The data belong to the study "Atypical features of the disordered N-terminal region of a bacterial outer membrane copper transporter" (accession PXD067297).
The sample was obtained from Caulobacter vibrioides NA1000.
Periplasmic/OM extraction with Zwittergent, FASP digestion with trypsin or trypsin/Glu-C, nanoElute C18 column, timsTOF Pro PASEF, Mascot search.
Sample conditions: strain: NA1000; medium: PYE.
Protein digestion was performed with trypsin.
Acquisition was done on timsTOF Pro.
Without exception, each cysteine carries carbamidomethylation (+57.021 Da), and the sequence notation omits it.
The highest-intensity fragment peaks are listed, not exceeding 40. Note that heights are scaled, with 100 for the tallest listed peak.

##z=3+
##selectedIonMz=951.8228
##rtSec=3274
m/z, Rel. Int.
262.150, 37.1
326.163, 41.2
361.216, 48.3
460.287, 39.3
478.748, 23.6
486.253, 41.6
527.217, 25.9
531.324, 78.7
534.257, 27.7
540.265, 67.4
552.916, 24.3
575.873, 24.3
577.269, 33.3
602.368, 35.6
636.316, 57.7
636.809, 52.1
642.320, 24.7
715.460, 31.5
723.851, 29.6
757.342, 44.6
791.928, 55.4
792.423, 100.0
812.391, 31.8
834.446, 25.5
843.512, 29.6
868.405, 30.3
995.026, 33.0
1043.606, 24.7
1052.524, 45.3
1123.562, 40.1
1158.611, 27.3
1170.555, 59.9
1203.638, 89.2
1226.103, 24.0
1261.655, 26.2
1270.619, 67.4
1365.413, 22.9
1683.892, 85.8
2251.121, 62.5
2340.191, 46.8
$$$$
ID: LAEAEAGDTQALTPEVVDAEQIAAVVSR
Confidence: 90%
Molecular formula: C121H201N33O46
Calculated monoisotopic mass: 2852.4403 Da
Precursor mass error: +2.2 ppm
Backbone bonds with an ion: 12 of 27
Precursor neutral mass: 2852.447 Da
Residues the ladder does not order: L1-E5, A6-G7, T9-L12, P14-V17, D18-E20, Q21-I22, S27-R28
Assigned peaks: y2 (262.150), y3 (361.216), y4 (460.287), y5 (531.324), internal PEVVD (540.265), y6 (602.368), b7 (642.320), b8 (757.342), y15²⁺ (791.928), y15²⁺ M+1 (792.423), y8 (843.512), y11 (1158.611), b12 (1170.555), y24-H2O²⁺ (1226.103), y25-H2O²⁺ (1261.655), y16 (1683.892), y22-H2O (2251.121), y23 (2340.191)